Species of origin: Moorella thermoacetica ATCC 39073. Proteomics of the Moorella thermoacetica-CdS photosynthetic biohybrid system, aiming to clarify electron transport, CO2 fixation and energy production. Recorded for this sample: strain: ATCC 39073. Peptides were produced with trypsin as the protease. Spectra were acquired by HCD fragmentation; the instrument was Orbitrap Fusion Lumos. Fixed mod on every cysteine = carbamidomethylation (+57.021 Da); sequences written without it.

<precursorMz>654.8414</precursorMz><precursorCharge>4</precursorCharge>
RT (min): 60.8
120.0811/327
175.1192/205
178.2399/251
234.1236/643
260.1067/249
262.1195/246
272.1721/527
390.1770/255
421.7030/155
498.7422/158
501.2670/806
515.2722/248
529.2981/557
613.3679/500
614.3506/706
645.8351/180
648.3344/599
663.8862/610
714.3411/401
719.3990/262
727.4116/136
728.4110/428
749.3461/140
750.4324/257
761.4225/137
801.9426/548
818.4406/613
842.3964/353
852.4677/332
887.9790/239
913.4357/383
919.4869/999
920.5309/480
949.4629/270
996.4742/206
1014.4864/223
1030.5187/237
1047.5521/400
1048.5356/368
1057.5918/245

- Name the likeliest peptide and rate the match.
    IREEGEQATFEVGIHGLHPELVR (secure)

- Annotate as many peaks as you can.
  immonium F = 120.0811; y1 = 175.1192; b7++ = 421.7030; b9-H2O++ = 498.7422; y9++ = 529.2981; y5 = 613.3679; y11++ = 614.3506; y12++ = 663.8862; b6 = 714.3411; y13-H2O++ = 719.3990; y13++ = 728.4110; y6 = 750.4324; y14++ = 801.9426; b7 = 842.3964; y15++ = 852.4677; y16++ = 887.9790; b8 = 913.4357; y8 = 920.5309; b9-H2O = 996.4742; b9 = 1014.4864; y9 = 1057.5918
Apparently also in the isolation window: NFQTGIFPGAEK/2 at m/z 654.83, with b2 = 262.1195; b3 = 390.1770; y5 = 501.2670; y6 = 648.3344; y7 = 761.4225; y8 = 818.4406; y9 = 919.4869; y10 = 1047.5521